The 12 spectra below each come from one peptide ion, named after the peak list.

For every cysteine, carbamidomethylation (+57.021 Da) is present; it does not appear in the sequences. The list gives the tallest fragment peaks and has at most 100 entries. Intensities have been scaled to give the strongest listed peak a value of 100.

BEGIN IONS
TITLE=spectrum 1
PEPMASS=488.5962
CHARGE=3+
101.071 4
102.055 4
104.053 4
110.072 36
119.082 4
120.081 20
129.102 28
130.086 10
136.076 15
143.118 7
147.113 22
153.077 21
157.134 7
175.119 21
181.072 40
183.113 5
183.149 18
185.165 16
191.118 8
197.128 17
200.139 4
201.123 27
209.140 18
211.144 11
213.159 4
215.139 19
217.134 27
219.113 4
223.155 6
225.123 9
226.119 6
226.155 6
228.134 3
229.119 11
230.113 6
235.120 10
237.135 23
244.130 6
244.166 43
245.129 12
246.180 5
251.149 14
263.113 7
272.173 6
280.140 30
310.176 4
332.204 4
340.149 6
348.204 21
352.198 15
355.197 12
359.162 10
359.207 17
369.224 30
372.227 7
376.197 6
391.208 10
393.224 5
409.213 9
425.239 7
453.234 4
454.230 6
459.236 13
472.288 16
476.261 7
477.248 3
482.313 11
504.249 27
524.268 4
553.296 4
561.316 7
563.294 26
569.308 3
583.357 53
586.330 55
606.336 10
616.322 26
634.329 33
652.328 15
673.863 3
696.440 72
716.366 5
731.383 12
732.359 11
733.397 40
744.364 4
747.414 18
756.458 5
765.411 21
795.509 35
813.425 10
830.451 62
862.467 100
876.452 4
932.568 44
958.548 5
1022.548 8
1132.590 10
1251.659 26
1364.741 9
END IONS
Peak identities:
110.072,imm. H
120.081,imm. F
175.119,y1
223.155,a2
226.119,internal-PGA
228.134,y4-17^2+
251.149,b2
272.173,y2
359.207,y3
391.208,b4-18
472.288,y4
553.296,b11^2+
563.294,b6
569.308,y5-17
586.330,y5
606.336,a7
616.322,b7-18
634.329,b7
716.366,y6-17
731.383,b8
733.397,y6
813.425,y7-17
830.451,y7
Sequence: HLGTPGAPFNISPR 99%
Matched intensity: 27%
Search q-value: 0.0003
Organism: Nematostella vectensis
Observed mass: 1462.767 Da

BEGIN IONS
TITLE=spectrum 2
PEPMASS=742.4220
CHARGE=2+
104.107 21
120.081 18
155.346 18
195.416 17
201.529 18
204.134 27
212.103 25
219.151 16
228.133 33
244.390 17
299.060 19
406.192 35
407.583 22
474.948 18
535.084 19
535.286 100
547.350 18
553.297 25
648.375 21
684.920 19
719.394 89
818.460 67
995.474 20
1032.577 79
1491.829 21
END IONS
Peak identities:
204.134,y2
228.133,internal-VQ
406.192,y4
535.286,b5-18
553.297,b5
648.375,b6-18
719.394,y7
818.460,y8
Sequence: [Gln->pyro-Glu]-QIVQTLVSLLSDGK 90%
Matched intensity: 51%
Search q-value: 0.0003
Organism: Nematostella vectensis
Observed mass: 1482.829 Da

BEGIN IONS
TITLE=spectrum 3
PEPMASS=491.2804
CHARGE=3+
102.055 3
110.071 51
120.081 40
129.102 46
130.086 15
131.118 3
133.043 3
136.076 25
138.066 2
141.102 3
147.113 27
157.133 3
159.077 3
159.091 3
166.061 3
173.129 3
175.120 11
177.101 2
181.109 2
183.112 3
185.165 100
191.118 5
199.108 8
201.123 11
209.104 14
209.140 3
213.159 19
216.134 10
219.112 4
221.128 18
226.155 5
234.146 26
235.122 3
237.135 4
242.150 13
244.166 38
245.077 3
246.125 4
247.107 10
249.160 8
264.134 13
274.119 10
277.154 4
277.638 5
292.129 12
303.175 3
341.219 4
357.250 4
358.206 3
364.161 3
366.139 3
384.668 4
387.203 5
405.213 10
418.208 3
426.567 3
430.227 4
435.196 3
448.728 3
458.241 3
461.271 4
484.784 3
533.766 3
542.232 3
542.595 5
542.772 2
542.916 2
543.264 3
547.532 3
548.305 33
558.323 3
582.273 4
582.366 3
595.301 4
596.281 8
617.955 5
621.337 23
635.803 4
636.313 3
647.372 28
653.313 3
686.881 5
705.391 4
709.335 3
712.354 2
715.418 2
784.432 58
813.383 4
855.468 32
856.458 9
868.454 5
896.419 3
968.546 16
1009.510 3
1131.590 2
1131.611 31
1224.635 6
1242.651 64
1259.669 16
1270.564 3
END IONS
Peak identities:
110.071,imm. H
129.102,y1-18
130.086,y1-17
136.076,imm. Y
147.113,y1
173.129,internal-IS-28
181.109,internal-AH-28
183.112,internal-IS-18
185.165,a2
201.123,internal-IS
209.104,internal-AH
209.140,internal-HV-28
213.159,b2
216.134,y2-18
234.146,y2
237.135,internal-HV
242.150,internal-IQ
249.160,internal-YL-28
264.134,internal-QY-28
277.154,internal-YL
292.129,internal-QY
341.219,b3
405.213,internal-IQY
461.271,y5
484.784,y10^2+
548.305,y6
621.337,y12-18^2+
647.372,y7
686.881,y13^2+
784.432,y8
855.468,y9
968.546,y10
1131.611,y11
1242.651,y12-17
1259.669,y12
Sequence: VIQYLAHVSGGISK 99%
Matched intensity: 68%
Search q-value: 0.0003
Observed mass: 1470.819 Da

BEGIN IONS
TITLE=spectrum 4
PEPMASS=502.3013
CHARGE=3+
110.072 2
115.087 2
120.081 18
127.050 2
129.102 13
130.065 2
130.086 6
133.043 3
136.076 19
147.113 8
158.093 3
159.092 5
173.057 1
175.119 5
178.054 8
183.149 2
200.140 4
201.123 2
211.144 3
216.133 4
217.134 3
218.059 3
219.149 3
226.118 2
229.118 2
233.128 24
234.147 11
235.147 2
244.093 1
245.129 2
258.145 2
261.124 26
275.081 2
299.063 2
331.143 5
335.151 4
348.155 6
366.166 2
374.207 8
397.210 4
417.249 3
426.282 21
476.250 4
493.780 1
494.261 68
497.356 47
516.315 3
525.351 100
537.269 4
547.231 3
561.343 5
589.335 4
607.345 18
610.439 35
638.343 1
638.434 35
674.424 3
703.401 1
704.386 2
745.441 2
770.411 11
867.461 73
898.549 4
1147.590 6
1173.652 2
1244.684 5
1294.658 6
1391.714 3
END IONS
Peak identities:
129.102,y1-18
130.086,y1-17
136.076,imm. Y
147.113,y1
183.149,internal-IP-28
211.144,internal-IP
216.133,y2-18
233.128,internal-PY-28
234.147,y2
261.124,internal-PY
348.155,internal-PYS
374.207,internal-IPY
397.210,y3
426.282,b4
476.250,y4-18
494.261,y4
497.356,a5
525.351,b5
537.269,internal-YLPY
589.335,y5-18
607.345,y5
610.439,a6
638.434,b6
770.411,y6
867.461,y7
898.549,b8
Sequence: RIVGVIPYLPYSK 99%
Matched intensity: 80%
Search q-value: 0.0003
Organism: Nematostella vectensis
Observed mass: 1503.882 Da

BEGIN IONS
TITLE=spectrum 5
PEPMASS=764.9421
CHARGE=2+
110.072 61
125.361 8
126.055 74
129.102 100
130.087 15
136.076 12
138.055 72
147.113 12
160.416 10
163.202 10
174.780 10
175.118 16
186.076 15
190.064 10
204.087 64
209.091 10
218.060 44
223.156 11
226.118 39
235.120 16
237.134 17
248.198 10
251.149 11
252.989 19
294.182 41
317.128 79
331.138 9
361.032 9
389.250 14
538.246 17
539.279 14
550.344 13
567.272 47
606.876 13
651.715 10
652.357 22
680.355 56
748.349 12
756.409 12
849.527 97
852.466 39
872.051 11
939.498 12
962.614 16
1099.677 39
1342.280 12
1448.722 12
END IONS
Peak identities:
110.072,imm. H
129.102,y1-18
130.087,y1-17
147.113,y1
190.064,a2
218.060,b2
223.156,internal-IH-28
235.120,internal-PH
251.149,internal-IH
317.128,b3
389.250,y3
539.279,a5
550.344,y9^2+
567.272,b5
606.876,y10^2+
652.357,a6
680.355,b6
849.527,y7
962.614,y8
1099.677,y9
Sequence: GCVIHLPHLLNKK 99%
Matched intensity: 54%
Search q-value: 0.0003
Organism: Nematostella vectensis
Observed mass: 1527.870 Da

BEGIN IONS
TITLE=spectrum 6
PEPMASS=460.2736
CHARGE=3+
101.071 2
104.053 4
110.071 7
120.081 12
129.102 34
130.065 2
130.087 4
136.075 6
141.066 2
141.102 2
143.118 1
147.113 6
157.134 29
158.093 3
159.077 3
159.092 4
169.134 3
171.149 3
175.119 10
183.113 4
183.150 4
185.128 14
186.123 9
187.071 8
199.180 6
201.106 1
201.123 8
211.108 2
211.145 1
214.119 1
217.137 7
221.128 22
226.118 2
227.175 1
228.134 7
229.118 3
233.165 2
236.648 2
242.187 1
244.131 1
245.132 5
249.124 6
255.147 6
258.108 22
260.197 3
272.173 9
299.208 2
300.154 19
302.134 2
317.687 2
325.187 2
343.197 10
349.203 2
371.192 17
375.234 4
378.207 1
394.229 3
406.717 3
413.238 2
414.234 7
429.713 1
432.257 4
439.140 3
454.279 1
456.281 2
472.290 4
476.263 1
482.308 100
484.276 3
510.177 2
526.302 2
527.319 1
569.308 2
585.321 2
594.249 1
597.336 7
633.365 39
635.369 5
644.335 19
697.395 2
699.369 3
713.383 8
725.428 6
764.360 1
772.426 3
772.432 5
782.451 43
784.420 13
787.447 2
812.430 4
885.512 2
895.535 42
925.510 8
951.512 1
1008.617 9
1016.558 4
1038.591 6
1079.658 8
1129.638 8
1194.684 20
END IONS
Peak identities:
157.134,a2
158.093,y1-17
159.077,internal-AD-28
175.119,y1
183.150,internal-PL-28
185.128,b2
186.123,internal-GK
187.071,internal-AD
199.180,internal-IL-28
211.145,internal-PL
227.175,internal-IL
244.131,internal-KD
255.147,y2-17
258.108,internal-ADA
272.173,y2
299.208,internal-LGK
300.154,b3
343.197,a4
371.192,b4
413.238,internal-DAIL
414.234,internal-LGKD
456.281,a5
482.308,y4
484.276,b5
597.336,y5
633.365,y12^2+
725.428,y6
782.451,y7
895.535,y8
1008.617,y9
1079.658,y10
1194.684,y11
Sequence: IADAILGKDPLPR 99%
Matched intensity: 60%
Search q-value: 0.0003
Observed mass: 1377.799 Da

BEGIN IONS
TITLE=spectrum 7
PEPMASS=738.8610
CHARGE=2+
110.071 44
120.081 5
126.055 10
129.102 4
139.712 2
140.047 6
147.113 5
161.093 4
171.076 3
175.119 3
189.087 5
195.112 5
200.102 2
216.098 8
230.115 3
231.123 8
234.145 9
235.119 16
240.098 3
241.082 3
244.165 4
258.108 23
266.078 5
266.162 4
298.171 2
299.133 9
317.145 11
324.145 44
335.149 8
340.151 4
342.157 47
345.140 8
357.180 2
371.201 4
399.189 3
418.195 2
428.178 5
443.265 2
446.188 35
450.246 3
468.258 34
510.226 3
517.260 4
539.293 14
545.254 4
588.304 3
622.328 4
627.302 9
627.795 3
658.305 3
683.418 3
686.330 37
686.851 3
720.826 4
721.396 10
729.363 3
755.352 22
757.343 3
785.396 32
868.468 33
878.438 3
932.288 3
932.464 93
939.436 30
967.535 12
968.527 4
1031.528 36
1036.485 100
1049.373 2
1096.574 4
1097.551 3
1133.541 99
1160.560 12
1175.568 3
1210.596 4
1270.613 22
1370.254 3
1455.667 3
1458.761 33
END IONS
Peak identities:
110.071,imm. H
120.081,imm. F
129.102,y1-18
147.113,y1
161.093,a2
171.076,b2-18
189.087,b2
216.098,internal-SQ
230.115,internal-QE-28
234.145,y2
235.119,internal-PH
240.098,internal-QE-18
258.108,internal-QE
299.133,b3-18
317.145,b3
345.140,internal-SQE
371.201,y3
418.195,a4
428.178,b4-18
446.188,b4
450.246,y4-18
468.258,y4
517.260,a5
539.293,y5
545.254,b5
622.328,y6-64
686.330,y6
721.396,y7-64
785.396,y7
868.468,y8-64
932.464,y8
967.535,y9-64
1031.528,y9
1096.574,y10-64
1270.613,y11-18
Sequence: TSQEVFVM[Oxidation]APHSK 99%
Matched intensity: 51%
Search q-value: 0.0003
Organism: Nematostella vectensis
Observed mass: 1475.707 Da

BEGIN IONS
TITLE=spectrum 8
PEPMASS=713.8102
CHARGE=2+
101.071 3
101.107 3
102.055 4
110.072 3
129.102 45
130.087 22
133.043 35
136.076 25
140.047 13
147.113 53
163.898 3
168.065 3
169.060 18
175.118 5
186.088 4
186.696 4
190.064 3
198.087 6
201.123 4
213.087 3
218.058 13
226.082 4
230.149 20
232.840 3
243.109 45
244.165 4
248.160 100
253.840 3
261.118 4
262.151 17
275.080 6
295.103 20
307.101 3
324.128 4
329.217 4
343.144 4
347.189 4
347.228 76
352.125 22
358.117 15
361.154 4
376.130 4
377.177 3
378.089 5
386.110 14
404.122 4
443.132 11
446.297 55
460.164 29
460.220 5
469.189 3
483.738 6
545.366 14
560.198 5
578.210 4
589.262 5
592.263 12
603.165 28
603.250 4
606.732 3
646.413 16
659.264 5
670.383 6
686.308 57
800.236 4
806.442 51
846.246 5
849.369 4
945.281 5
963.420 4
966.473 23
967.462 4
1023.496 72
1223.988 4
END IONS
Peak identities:
101.107,imm. K
102.055,a1
129.102,y1-18
130.087,y1-17
133.043,imm. C(cam)
147.113,y1
169.060,b2-18
190.064,internal-GC-28
201.123,internal-TV
218.058,internal-GC
226.082,b3-18
230.149,y2-18
248.160,y2
275.080,internal-GGC
329.217,y3-18
343.144,internal-CTV-18
347.228,y3
361.154,internal-CTV
376.130,a4
378.089,internal-CGC
386.110,b4-18
404.122,b4
443.132,b5-18
446.297,y4
460.220,internal-CTVV
483.738,y8^2+
545.366,y5
592.263,y10^2+
603.165,b6-18
646.413,y6
806.442,y7
966.473,y8
1023.496,y9
Sequence: EGGCGCCTVVVTK 99%
Matched intensity: 67%
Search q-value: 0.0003
Organism: Nematostella vectensis
Observed mass: 1425.606 Da

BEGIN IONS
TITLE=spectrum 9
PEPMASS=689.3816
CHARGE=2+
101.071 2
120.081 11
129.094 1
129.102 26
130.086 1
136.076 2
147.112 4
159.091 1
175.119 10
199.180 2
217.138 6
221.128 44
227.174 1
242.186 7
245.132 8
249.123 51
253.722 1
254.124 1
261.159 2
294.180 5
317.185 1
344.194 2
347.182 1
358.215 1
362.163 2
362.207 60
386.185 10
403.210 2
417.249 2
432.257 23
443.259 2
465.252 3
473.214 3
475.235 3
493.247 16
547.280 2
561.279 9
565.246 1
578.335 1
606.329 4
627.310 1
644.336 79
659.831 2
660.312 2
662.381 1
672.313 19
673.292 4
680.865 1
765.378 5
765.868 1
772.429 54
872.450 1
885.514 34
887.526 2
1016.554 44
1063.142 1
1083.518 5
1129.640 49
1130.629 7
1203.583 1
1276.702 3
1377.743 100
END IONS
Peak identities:
120.081,imm. F
175.119,y1
217.138,internal-LM-28
221.128,a2
242.186,internal-IK
245.132,internal-LM
249.123,b2
261.159,internal-FL
344.194,b3-18
358.215,internal-LMI
362.207,b3
432.257,y4
443.259,y8^2+
465.252,a4
475.235,b4-18
493.247,b4
547.280,y5
578.335,a5
606.329,b5
627.310,y6-17
644.336,y6
680.865,precursor-17^2+
772.429,y7
885.514,y8
1016.554,y9
1129.640,y10
1276.702,y11
Sequence: TFLMIKPDAVSR 99%
Matched intensity: 69%
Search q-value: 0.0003
Organism: Nematostella vectensis
Observed mass: 1376.749 Da

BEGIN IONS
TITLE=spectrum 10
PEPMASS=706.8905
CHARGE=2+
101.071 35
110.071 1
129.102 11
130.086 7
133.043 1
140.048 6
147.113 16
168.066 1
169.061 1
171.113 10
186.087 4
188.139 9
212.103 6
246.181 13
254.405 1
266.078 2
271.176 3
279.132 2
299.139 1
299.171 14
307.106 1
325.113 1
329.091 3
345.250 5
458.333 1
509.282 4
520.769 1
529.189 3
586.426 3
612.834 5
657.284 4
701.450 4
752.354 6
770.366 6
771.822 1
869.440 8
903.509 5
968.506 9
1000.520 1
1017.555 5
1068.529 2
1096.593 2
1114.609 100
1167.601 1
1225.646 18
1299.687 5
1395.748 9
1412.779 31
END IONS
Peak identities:
101.071,imm. Q
129.102,y1-18
130.086,y1-17
147.113,y1
171.113,b2
186.087,internal-GQ
212.103,internal-PN
246.181,y2
271.176,a3
299.171,b3
345.250,y3
458.333,y4
509.282,y9^2+
529.189,internal-PNSDD
586.426,y5
612.834,y11-18^2+
657.284,internal-PNSDDK
701.450,y6
903.509,y8
1000.520,y9-17
1017.555,y9
1068.529,b10
1096.593,y10-18
1114.609,y10
1167.601,b11
1225.646,y11-17
1299.687,y12
1412.779,precursor
Sequence: LGQPNSDDKIVVK 99%
Matched intensity: 82%
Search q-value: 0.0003
Organism: Nematostella vectensis
Observed mass: 1411.766 Da

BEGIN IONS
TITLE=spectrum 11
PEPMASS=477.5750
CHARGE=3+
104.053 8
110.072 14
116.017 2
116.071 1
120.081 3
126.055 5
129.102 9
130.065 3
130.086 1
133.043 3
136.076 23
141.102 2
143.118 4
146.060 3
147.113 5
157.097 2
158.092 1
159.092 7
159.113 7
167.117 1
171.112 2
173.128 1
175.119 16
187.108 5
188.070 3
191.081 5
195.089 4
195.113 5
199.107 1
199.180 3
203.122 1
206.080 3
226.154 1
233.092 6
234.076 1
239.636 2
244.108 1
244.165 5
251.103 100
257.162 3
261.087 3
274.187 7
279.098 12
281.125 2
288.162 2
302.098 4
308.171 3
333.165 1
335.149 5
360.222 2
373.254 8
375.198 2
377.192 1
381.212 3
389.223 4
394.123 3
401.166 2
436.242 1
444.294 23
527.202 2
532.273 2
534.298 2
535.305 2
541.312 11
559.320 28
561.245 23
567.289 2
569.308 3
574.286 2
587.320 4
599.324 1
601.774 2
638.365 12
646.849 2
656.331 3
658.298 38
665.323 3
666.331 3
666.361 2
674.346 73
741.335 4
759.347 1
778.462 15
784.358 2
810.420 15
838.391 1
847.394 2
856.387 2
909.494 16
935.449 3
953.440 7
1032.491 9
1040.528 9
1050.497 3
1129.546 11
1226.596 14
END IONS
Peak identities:
133.043,imm. C(cam)
158.092,y1-17
159.113,a2
175.119,y1
187.108,b2
281.125,y4^2+
335.149,y2
381.212,b4
561.245,y4
574.286,y10^2+
587.320,internal-PPPPPT
658.298,y5
666.331,y12^2+
741.335,y6-18
759.347,y6
838.391,y7-18
856.387,y7
935.449,y8-18
953.440,y8
1032.491,y9-18
1050.497,y9
1129.546,y10-18
1226.596,y11-18
Sequence: VSPPPPPTPPECR 99%
Matched intensity: 24%
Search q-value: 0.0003
Organism: Nematostella vectensis
Observed mass: 1429.703 Da

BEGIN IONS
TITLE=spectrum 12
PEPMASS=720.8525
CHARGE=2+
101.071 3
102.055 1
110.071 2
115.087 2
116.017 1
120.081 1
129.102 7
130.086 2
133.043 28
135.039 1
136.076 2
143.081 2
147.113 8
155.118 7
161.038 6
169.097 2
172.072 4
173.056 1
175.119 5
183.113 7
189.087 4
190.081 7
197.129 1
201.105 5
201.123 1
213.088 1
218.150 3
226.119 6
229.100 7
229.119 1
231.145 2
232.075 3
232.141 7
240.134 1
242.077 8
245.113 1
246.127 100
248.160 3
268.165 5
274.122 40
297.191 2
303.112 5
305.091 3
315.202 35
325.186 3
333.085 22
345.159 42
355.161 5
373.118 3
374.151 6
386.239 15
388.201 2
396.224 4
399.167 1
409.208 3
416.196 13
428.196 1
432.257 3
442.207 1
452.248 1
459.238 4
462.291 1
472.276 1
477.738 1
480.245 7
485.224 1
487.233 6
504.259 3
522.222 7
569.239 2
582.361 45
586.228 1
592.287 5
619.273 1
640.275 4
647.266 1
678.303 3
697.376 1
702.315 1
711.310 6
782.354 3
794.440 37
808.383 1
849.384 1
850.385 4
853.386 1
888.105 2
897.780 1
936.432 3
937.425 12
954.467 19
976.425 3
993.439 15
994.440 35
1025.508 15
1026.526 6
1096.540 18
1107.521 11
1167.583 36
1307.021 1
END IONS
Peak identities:
115.087,internal-AA-28
129.102,y1-18
130.086,y1-17
133.043,a1
143.081,internal-AA
147.113,y1
169.097,internal-AP
197.129,internal-PV
201.123,y2-17
213.088,internal-PD
218.150,y2
232.075,internal-AC
240.134,internal-APA
246.127,a2
268.165,internal-PVA
274.122,b2
297.191,y3-18
303.112,internal-AAC
315.202,y3
345.159,b3
373.118,internal-CPD
374.151,internal-AAAC
386.239,y4
388.201,a4
409.208,internal-PDPV
416.196,b4
459.238,a5
477.738,y9^2+
480.245,internal-PDPVA
487.233,b5
582.361,y6
619.273,a6
647.266,b6
794.440,y8
954.467,y9
1025.508,y10
1096.540,y11
1167.583,y12
Sequence: CIAAACPDPVAPAK 99%
Matched intensity: 65%
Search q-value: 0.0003
Organism: Nematostella vectensis
Observed mass: 1439.690 Da

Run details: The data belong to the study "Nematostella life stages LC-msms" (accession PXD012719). The sample was taken from Nematostella vectensis. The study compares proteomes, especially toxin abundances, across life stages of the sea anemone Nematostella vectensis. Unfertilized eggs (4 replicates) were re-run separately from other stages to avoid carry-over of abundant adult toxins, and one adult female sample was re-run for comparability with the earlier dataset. The peptides come from proteins digested with trypsin. Instrument for these spectra: Q Exactive. These are deconvoluted peaks, so an ion of higher charge, the precursor included, can appear at its 1+ m/z.